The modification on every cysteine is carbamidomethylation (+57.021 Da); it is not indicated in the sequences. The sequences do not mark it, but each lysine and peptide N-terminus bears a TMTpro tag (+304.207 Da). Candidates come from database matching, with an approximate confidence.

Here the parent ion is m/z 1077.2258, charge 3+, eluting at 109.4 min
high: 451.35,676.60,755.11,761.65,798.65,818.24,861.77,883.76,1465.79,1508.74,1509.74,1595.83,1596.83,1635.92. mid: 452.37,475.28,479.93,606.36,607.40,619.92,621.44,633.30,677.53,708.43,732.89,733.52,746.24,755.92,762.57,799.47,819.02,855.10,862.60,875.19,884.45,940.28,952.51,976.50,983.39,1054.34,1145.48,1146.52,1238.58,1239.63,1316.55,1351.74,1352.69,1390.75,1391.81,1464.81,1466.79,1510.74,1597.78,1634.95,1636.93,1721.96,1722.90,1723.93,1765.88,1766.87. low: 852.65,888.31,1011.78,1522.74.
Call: VAMPSWFDIIGLSPDSQEDESGIK - firm
Elemental formula: C132[13C]14H227N29[15N]4O46S
Mass error: +1.4 ppm
Backbone bonds with an ion: 14 of 23
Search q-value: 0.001
Protein match: Acyl-protein thioesterase 1 (LYPLA1, O75608)
Position in protein: 67-90
Protein's organism: Homo sapiens
Observed mass: 3228.656 Da
Termini: one end was not made by the enzyme
Peak identities: [(451.35, "y(1)"), (452.37, "y(1) 13C"), (475.28, "b(2)"), (606.36, "b(3)"), (607.40, "b(3) 13C"), (619.92, "b(8)^2"), (621.44, "y(3)"), (676.60, "b(9)^2"), (708.43, "y(4)"), (732.89, "b(10)^2"), (755.11, "y(11)^2"), (761.65, "b(11)^2"), (798.65, "y(12)^2"), (818.24, "b(12)^2"), (852.65, "b(13)-18^2"), (855.10, "y(13)^2"), (861.77, "b(13)^2"), (883.76, "y(14)^2"), (940.28, "y(15)^2"), (952.51, "y(6)"), (976.50, "b(6)"), (1054.34, "y(17)^2"), (1238.58, "b(8)"), (1351.74, "b(9)"), (1464.81, "b(10)"), (1508.74, "y(11)"), (1509.74, "y(11) 13C"), (1595.83, "y(12)"), (1596.83, "y(12) 13C"), (1634.95, "b(12)"), (1721.96, "b(13)"), (1765.88, "y(14)"), (1766.87, "y(14) 13C")]

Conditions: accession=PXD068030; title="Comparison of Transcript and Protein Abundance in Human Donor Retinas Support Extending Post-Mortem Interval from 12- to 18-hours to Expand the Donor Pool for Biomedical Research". The material is from Homo sapiens. Experimental condition: material: retina (macular punch inferior to fovea); mixed in multiplex: post-mortem interval 12 h and 18 h, 7 donors; fraction: high pH fraction 33% acetonitrile. The sample was digested using trypsin. Data were collected with CID fragmentation on Orbitrap Eclipse. Low-resolution MS/MS; allow 0.5 m/z on fragment masses.